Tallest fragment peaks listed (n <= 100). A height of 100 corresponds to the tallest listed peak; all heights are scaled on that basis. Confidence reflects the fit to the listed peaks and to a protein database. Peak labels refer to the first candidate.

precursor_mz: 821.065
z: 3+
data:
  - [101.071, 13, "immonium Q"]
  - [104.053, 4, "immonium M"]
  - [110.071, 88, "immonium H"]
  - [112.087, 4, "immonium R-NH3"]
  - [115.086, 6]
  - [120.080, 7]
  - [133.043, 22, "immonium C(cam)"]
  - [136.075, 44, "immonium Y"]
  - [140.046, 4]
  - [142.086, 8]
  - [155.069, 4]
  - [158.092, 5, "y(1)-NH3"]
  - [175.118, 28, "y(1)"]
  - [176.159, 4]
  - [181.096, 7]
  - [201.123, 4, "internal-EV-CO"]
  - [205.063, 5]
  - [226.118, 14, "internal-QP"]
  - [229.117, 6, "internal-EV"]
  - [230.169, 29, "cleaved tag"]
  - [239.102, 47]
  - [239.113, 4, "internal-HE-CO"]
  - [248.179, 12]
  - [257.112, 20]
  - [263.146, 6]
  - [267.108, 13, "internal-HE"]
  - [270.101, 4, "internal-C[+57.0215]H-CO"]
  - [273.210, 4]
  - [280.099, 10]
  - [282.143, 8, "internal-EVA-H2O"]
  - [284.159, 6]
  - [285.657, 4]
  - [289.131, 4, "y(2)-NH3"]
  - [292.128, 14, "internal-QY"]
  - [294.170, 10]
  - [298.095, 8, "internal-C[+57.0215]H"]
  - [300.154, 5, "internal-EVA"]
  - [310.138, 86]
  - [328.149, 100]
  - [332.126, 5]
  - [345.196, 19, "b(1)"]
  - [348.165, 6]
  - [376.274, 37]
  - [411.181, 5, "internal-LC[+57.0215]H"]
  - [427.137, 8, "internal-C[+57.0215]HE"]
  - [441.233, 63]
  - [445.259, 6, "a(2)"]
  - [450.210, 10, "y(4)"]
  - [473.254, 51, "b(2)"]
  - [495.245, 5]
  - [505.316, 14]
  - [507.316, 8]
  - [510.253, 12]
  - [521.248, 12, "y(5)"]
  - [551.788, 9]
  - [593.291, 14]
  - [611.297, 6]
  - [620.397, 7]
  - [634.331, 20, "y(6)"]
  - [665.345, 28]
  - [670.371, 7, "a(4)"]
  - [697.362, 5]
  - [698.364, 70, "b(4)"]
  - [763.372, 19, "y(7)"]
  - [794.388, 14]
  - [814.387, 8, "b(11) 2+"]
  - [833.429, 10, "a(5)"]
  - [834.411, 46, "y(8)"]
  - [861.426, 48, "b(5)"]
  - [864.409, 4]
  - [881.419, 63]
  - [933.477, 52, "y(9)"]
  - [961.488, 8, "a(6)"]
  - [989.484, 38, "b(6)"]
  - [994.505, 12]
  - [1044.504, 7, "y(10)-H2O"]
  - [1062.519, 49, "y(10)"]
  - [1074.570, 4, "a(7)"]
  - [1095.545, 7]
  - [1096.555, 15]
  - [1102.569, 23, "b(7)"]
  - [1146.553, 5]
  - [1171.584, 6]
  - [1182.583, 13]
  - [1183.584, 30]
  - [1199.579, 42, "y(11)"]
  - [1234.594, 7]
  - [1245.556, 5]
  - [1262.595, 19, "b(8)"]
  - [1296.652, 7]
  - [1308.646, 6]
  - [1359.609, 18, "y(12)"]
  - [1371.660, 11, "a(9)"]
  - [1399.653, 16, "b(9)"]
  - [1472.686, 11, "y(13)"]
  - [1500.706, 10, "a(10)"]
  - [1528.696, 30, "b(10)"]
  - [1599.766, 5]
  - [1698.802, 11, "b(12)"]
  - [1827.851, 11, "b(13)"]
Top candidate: [+229.1629]-DQPQYQLC[+57.0215]HEVAEIAGSMR, very high
PTMs: a TMT 6/10/11-plex tag on the N-terminus and carbamidomethylation on C8; Calculated monoisotopic mass: 2460.1729 Da; Explained intensity: 57%; Cleavages seen: 15 of 18; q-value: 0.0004; Organism: Nematostella vectensis

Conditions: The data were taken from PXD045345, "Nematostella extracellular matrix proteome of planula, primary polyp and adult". Species sampled: Nematostella vectensis. Experimental condition: material: decellularized mesoglea (extracellular matrix). Protein cleavage by trypsin. The mass spectrometer was Q Exactive.